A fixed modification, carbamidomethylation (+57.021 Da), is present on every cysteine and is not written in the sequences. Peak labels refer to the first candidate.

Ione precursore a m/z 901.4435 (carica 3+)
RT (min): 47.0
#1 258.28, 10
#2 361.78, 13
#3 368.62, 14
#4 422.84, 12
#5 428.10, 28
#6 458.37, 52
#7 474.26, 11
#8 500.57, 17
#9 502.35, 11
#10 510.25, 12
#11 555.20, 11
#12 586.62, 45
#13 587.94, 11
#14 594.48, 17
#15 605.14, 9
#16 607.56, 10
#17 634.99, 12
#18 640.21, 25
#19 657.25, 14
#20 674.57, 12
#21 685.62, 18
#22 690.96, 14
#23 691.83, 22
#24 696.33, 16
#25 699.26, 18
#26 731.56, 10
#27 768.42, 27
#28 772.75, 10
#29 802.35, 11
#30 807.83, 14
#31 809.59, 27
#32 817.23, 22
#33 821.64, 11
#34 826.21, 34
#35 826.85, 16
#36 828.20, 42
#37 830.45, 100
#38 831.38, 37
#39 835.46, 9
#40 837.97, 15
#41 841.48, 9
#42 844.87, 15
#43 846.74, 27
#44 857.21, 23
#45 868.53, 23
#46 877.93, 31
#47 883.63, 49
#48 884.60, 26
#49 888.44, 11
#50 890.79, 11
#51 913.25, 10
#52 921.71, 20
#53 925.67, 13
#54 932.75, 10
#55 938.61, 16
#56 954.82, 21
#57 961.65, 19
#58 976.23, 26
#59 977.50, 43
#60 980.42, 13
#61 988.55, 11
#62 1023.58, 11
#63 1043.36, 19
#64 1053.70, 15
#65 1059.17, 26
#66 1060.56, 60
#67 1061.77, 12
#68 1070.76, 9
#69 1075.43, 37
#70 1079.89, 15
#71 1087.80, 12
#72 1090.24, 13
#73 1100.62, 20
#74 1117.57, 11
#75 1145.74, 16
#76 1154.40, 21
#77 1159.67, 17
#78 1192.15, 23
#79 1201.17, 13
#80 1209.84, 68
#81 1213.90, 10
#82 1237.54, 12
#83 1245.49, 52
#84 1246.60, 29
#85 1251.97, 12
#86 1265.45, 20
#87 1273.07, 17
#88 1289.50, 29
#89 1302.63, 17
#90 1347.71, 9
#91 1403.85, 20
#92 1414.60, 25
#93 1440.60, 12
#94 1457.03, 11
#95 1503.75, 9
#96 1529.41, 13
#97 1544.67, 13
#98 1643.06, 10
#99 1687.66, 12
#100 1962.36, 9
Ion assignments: y4 458.37, y5 586.62, y7 846.74, y8 961.65, y9 1060.56, y10 1159.67, y14^2 830.45, y17^2 1023.58, y19^2 1145.74, y21^2 1209.84, y22^2 1245.49, b7 657.25, b13 1414.60, b14^2 772.75, b19^2 1059.17, b6-H2O 510.25, b8-H2O 768.42
Plausible peptides:
1. NVAGADEEKEELEEVVDFLKAPDR: 0.99
Modified residues: none; Formula: C116H184N30O44; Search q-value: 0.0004; Measured neutral mass: 2701.309 Da; Order not fixed by the main ion series: N1-V2, G4-A5, D6-E7, E8-E10, E11-E13, F18-L19, A21-R24

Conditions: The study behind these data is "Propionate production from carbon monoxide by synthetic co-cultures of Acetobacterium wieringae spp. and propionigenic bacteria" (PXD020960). Organisms in this study: Acetobacterium wieringae and Anaerotignum neopropionicum DSM 3847. Recorded for this sample: strain: Acetobacterium wieringae strain JM + Anaerotignum neopropionicum DSM 3847; material: cell pellet; treatment: carbon monoxide with 20 mM acetate; medium: basal medium with 1 mM formate, 0.1 g/L yeast extract, 20 mM acetate, CO/N2/CO2 (50:30:20) headspace; time: day 4; extract: SDS lysate, in-gel trypsin digest; fraction: gel slice 2. Proteolysis: trypsin. MS2 spectra: CID, acquired on LTQ Orbitrap. MS2 resolution: low (0.5 m/z tolerance).